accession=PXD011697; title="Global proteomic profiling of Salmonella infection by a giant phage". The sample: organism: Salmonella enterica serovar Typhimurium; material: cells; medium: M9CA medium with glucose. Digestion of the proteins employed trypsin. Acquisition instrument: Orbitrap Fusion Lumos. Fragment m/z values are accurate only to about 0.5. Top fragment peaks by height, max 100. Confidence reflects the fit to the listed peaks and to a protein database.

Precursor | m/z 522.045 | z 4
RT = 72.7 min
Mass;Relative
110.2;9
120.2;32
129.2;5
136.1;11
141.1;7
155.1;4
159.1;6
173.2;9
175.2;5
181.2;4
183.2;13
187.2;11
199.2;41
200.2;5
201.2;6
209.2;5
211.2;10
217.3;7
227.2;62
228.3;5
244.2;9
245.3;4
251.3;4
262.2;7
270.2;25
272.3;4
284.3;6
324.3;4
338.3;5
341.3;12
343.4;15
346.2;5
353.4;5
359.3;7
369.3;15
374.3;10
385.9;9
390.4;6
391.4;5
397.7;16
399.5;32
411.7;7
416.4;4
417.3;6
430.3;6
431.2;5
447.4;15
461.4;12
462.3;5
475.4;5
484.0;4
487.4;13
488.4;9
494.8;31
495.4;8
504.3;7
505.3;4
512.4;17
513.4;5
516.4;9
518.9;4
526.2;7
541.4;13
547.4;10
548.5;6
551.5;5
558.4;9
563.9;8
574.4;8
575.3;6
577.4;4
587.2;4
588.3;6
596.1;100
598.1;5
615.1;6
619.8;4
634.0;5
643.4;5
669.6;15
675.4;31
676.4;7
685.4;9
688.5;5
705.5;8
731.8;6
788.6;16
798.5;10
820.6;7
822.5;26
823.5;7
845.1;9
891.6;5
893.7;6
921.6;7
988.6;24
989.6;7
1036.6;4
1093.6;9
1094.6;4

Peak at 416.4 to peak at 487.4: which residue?
Subtraction gives 71.0, which matches the residue mass of alanine (A) (71.0).

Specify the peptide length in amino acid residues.
19 residues in total.

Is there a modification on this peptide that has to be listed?
Nope.

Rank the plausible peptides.
ADLPLLSHHLPADFAALRK, very high, 99%

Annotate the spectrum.
110.2 imm. H; 120.2 imm. F; 159.1 a2; 187.2 b2; 199.2 b4^2+; 244.2 y4^2+; 272.3 a3; 369.3 a4; 416.4 y3; 461.4 b13^3+; 487.4 y4; 494.8 y9^2+; 541.4 y5-NH3; 558.4 y5; 596.1 y16^3+; 705.5 y6; 788.6 y14^2+; 820.6 y7; 845.1 y15^2+; 891.6 y8; 893.7 y16^2+; 988.6 y9; 989.6 y9 M+1

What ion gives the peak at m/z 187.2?
Ion b2 is the peak at m/z 187.2: the first 2 residues (AD), charge 1+.

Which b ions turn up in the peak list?
b2, b4 and b13.

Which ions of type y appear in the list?
y3, y4, y5, y6, y7, y8, y9, y14, y15 and y16.